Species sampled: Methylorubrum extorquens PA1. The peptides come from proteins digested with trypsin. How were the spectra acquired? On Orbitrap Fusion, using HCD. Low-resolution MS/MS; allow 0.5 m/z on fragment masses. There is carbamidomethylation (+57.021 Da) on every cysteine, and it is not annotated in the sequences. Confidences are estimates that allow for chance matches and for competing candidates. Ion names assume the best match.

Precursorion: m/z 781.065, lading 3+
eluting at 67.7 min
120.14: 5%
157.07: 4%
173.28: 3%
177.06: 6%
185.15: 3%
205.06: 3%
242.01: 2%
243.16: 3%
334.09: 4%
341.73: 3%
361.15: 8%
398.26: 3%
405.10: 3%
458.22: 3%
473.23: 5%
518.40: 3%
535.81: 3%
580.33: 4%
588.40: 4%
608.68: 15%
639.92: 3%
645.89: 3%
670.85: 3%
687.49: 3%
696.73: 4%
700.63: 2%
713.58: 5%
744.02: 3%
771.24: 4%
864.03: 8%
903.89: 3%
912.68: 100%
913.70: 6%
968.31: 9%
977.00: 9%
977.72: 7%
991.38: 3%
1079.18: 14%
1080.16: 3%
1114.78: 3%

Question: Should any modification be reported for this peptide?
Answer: Nope.

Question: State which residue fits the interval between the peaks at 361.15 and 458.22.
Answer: The residue matching the gap of 97.07 is proline (P), residue mass 97.05.

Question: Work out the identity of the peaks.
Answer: y3 +GER = 361.15, y4 +P = 458.22, y10++ = 535.81, y13++ +IEI = 713.58, y14++ +D = 771.24, y16++ +GE = 864.03, y17++ +P = 912.68, y17+++ = 608.68, y18++ +E = 977.00, y20++ +GF = 1079.18, y21++ +A = 1114.78, b2 +LA = 185.15, b3 +G = 242.01, b5 +FE = 518.40, y18-H2O++ or y18-NH3++ = 968.31, imm F = 120.14

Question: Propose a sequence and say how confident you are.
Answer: LAGFEPGEDIEIQVTGARPGER 99%